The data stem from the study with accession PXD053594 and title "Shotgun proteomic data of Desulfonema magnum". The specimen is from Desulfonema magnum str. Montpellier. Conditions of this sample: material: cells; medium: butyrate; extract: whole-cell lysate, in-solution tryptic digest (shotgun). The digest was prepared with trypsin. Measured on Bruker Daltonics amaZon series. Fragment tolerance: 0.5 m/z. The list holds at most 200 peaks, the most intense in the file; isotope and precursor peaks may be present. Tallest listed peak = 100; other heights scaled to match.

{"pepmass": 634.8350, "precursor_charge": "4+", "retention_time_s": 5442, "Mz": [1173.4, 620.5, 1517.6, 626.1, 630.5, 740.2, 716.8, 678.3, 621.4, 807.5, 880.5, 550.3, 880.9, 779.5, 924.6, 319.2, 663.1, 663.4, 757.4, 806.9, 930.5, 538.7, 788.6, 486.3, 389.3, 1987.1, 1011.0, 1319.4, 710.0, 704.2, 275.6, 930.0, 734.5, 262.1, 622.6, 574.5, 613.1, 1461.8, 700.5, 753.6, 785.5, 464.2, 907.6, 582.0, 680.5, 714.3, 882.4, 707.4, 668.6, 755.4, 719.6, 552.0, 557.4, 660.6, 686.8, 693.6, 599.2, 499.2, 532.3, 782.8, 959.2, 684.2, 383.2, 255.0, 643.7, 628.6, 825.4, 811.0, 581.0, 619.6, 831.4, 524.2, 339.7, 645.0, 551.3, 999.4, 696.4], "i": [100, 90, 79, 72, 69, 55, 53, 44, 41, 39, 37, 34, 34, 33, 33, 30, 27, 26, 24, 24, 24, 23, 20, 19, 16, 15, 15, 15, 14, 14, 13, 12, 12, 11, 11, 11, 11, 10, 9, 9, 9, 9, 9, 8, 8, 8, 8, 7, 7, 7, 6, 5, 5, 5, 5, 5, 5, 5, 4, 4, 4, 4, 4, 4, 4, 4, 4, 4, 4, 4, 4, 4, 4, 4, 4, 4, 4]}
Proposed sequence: ILRPSDNKEPESFVFVQC(cam)AGSR
Posterior probability: 99%
Modifications: carbamidomethylation on C18; Calculated mass: 2535.2540 Da; Explained intensity: 47%; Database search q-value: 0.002; Taxon: Desulfonema magnum; Observed mass: 2535.311 Da
Interpreted peaks:
262.1 y2+
275.6 y5++
319.2 y3+
339.7 y6++
383.2 b3+
389.3 y7++
532.3 y5-H2O+
550.3 y5+
551.3 y5+ M+1
581.0 y15+++
620.5 b16+++ or y11-H2O++
630.5 p-H2O++++
663.1 b17+++
678.3 y6+
716.8 b18+++
740.2 b19+++
757.4 b13++
779.5 b7-NH3+
806.9 y14++ or b14++
880.5 b15++
907.6 b8-NH3+
924.6 b8+ or y8+
930.5 b16++
1987.1 b17+